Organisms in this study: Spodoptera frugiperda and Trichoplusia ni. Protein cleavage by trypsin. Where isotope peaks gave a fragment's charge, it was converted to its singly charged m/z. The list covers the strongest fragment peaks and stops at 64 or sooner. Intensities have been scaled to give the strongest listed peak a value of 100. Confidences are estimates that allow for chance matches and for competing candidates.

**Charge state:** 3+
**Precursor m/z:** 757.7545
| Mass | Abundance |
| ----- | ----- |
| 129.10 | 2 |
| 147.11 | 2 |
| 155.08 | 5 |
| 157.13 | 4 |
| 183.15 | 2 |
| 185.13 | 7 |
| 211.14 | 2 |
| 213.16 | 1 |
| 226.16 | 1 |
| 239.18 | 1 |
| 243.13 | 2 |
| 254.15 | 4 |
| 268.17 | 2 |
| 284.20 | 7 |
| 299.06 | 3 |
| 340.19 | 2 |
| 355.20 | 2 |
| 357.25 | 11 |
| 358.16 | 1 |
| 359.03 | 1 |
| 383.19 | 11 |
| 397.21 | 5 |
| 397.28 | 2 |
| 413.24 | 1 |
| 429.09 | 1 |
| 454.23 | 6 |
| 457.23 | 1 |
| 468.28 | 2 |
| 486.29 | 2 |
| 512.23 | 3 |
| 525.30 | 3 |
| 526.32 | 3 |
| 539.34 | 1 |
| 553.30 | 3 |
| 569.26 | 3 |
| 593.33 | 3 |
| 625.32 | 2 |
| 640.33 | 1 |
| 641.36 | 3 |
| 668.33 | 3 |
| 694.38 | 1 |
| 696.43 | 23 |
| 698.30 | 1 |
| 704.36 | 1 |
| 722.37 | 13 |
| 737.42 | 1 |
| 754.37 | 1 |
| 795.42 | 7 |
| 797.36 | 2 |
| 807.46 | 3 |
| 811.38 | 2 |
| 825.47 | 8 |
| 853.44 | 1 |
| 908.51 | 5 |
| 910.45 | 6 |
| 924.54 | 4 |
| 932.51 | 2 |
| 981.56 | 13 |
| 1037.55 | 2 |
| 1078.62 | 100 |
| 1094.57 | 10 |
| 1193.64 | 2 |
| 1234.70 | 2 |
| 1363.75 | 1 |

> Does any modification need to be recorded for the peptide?
No, none.

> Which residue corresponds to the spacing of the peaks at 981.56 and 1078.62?
The interval measures 97.06 and matches proline (P), residue mass 97.05.

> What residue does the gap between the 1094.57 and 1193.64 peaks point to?
The two peaks differ by 99.07; this matches valine (V), residue mass 99.07.

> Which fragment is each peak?
147.11 y1; 357.25 y3; 486.29 y4; 696.43 y6; 825.47 y7; 413.24 y7++; 924.54 y8; 981.56 y9; 1078.62 y10; 1234.70 y12; 1363.75 y13; 185.13 b2; 284.20 b3; 397.28 b4; 526.32 b5; 795.42 b8; 908.51 b9; 1037.55 b10; 1094.57 b11; 1193.64 b12; 129.10 y1-H2O; 468.28 y4-H2O; 807.46 y7-H2O; 157.13 a2; 155.08 int. PG; 183.15 int. PL-CO; 211.14 int. PL; 213.16 int. LV; 243.13 int. LE; 254.15 int. GVP; 268.17 int. PGL; 340.19 int. EPL; 358.16 int. LED; 383.19 int. DPGL; 397.21 int. PGLE; 454.23 int. PGLEG; 457.23 int. VLED; 553.30 int. PGLEGV; 593.33 int. PGVEPL

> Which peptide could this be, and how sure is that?
ALVLEDPGLEGVPGVEPLEPLK [firm]